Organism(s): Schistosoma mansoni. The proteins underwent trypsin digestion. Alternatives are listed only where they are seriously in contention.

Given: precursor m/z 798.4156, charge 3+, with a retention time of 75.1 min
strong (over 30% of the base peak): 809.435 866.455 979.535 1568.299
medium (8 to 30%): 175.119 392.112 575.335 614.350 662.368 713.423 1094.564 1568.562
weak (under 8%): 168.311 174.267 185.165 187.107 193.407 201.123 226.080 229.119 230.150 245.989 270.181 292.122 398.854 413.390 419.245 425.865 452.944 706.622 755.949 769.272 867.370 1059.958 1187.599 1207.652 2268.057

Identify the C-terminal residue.
Arginine, i.e. R.

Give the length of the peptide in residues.
Length: 23 residues.

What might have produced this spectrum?
TKDVGIVSAEDALDLGFSGVMLR - almost certain, 99%

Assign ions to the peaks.
175.119: y1, 419.245: y3, 575.335: y5, 662.368: y6, 809.435: y7, 866.455: y8, 979.535: y9, 1094.564: y10, 1207.652: y11, 230.150: b2, 614.350: b6, 713.423: b7, 187.107: internal VS, 201.123: internal LD-CO, 229.119: internal LD, 270.181: internal VGI